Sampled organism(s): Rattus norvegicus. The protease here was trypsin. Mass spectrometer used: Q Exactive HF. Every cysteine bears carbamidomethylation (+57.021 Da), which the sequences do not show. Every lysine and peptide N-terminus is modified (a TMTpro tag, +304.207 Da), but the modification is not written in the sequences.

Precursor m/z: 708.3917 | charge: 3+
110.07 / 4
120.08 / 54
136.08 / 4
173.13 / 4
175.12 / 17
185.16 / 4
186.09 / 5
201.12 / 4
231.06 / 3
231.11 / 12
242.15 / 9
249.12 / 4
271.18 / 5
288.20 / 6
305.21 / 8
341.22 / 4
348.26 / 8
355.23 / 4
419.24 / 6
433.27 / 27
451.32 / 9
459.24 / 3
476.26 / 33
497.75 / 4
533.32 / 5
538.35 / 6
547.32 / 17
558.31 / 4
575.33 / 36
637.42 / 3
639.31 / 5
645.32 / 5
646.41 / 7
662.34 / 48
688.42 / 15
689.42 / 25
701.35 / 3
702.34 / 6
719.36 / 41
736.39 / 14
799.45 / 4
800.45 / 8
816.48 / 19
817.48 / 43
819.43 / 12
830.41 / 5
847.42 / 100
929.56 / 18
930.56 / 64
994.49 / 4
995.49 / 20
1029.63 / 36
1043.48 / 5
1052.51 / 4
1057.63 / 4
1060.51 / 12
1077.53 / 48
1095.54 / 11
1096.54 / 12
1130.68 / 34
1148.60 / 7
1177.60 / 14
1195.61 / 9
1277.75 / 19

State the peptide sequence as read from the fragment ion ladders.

For precursor m/z 708.3917 and charge 3+: neutral mass 2122.153 Da.

Series: y; read from: C-terminus; start: water plus a proton (19.018):
y1 175.12: +156.10 = R
y2 288.20: +113.08 = L/I
y3 419.24: +131.04 = M
y4 476.26: +57.02 = G
y5 575.33: +99.07 = V
y6 688.42: +113.09 = L/I
y7 816.48: +128.06 = Q
y8 929.56: +113.08 = L/I
Difference between MH+ and the last y ion: 1193.60 = a stretch that the mass alone does not identify

The b series goes from the N-terminus, and its starting value is a proton (1.007):
b1 433.27: +432.26 = Q with the terminal +304.21
b2 547.32: +114.05 = N
b3 662.34: +115.02 = D
b4 719.36: +57.02 = G
b5 847.42: +128.06 = Q
b6 994.49: +147.07 = F
b7 1095.54: +101.05 = T

b 1095.54 plus y 929.56 differs from the neutral mass plus two protons by 99.07 = V

The peptide in the match is QNDGQFTVIQLVGMLR, at 2122.153 Da by calculation. These steps cannot tell L from I.

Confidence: very strong
Fragment ions: 120.08 is imm(F), 173.13 is internal TV-CO, 175.12 is y1, 186.09 is internal GQ, 201.12 is internal TV, 231.11 is internal FT-H2O, 242.15 is internal IQ, 249.12 is internal FT, 271.18 is y2-NH3, 288.20 is y2, 305.21 is tag ion, 341.22 is internal VIQ, 355.23 is internal IQL, 419.24 is y3, 433.27 is b1, 459.24 is y4-NH3, 476.26 is y4, 547.32 is b2, 558.31 is y5-NH3, 575.33 is y5, 645.32 is b3-NH3, 662.34 is b3, 688.42 is y6, 701.35 is b4-H2O, 702.34 is b4-NH3, 719.36 is b4, 799.45 is y7-NH3, 816.48 is y7, 819.43 is a5, 847.42 is b5, 929.56 is y8, 994.49 is b6, 1077.53 is b7-H2O, 1095.54 is b7, 1096.54 is b7 M+1